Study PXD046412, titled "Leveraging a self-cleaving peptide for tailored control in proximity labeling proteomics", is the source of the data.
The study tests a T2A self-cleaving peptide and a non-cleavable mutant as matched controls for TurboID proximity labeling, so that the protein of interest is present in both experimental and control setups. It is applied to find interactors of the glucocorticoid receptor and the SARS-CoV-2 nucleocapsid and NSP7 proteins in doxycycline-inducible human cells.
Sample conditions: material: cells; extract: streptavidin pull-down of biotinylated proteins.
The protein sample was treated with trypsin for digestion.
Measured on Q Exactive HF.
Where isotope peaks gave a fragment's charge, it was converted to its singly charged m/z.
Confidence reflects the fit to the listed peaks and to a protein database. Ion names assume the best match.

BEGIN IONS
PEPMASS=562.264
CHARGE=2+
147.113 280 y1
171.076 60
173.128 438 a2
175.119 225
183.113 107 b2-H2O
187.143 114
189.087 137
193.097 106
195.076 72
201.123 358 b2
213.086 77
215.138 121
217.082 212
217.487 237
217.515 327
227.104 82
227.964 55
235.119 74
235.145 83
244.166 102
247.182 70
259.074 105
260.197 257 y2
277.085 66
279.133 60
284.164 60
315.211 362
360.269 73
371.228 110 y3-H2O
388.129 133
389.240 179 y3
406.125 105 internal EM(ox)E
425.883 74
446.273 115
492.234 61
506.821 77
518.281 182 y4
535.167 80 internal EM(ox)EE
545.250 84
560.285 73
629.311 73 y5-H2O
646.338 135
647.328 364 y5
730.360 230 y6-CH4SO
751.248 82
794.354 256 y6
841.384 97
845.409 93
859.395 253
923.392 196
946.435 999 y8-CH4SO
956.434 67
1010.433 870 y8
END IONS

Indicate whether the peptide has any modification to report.
Yes, it bears oxidation on M4.

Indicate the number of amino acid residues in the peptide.
Length: 9 residues.

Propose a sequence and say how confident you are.
* ISEM(ox)EEELK (99%)

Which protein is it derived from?
Protein phosphatase 1 regulatory subunit 12A (PPP1R12A, O14974), residues 994 to 1002.

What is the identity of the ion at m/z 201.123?
The ion b2 accounts for m/z 201.123: the first 2 residues (IS), charge 1+.

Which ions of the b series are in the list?
b2.

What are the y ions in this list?
y1, y2, y3, y4, y5, y6 and y8.